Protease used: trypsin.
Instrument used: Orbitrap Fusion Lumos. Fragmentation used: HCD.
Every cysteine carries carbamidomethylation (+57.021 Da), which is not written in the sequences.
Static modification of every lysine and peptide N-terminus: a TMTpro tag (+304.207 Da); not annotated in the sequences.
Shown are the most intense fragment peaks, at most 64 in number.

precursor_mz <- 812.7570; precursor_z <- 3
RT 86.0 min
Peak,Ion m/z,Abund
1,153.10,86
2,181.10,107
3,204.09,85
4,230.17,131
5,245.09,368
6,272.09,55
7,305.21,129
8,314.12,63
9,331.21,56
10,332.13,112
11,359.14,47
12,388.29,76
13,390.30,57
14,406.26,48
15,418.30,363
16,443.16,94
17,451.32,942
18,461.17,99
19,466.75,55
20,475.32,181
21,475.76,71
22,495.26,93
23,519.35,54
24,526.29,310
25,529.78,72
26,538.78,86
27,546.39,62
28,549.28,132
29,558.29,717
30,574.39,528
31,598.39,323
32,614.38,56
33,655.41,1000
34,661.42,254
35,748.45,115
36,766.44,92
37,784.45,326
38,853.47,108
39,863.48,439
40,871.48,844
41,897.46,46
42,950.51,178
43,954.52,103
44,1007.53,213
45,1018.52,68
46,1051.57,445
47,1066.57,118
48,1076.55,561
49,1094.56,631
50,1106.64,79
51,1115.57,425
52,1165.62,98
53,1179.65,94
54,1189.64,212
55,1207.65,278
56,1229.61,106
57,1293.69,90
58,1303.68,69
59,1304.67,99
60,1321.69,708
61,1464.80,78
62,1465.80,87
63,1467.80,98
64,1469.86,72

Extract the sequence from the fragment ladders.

Charge 3+ and m/z 812.7570 put the neutral mass of the precursor at 2435.249 Da.

y-ion ladder, read starting at the C-terminus, from H2O plus a proton (19.018):
y1 451.32: +432.30 = K(+304.21)
y2 598.39: +147.07 = F
y3 655.41: +57.02 = G
y4 784.45: +129.04 = E
y5 871.48: +87.03 = S
y6 1018.52: +147.04 = M(+15.99)
y7 1115.57: +97.05 = P
y8 1229.61: +114.04 = N
Subtract the last y ion from the whole peptide (MH+): 1206.65 = an open gap

With a proton (1.007) as the starting point, the b ladder from the N-terminus reads:
b1 418.30: +417.29 = L/I with the terminal +304.21
b2 475.32: +57.02 = G
b3 574.39: +99.07 = V
b4 661.42: +87.03 = S
b5 748.45: +87.03 = S
b6 863.48: +115.03 = D
b7 950.51: +87.03 = S
b8 1007.53: +57.02 = G
b9 1094.56: +87.03 = S
b10 1207.65: +113.09 = L/I
b11 1321.69: +114.04 = N

Matched to IGVSSDSGSINPM[Oxidation]SEGFK, 2435.250 Da calc. Note that the steps do not separate L from I.

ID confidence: near certain, 99%
Peak identities:
655.41,y3+
451.32,y1+
871.48,y5+
558.29,y7++
1321.69,b11+
1094.56,b9+
1076.55,b9-H2O+
574.39,b3+
1051.57,y7-CH4SO+
863.48,b6+
1115.57,y7+
245.09,int(PM[Oxidation])
418.30,b1+
784.45,y4+
598.39,y2+
526.29,y7-CH4SO++
1207.65,b10+
661.42,b4+
1007.53,b8+
1189.64,b10-H2O+
475.32,b2+
950.51,b7+
549.28,y7-H2O++
305.21,intact tag
1066.57,a9+
748.45,b5+
332.13,int(PM[Oxidation]S)
853.47,y5-H2O+
1229.61,y8+
954.52,y6-CH4SO+
461.17,int(PM[Oxidation]SE)
1304.67,b11-NH3+
1165.62,y8-CH4SO+
1179.65,a10+
766.44,y4-H2O+
1293.69,a11+
1303.68,b11-H2O+
1018.52,y6+
314.12,int(PM[Oxidation]S-H2O)
546.39,a3+
390.30,a1+
359.14,int(NPM[Oxidation])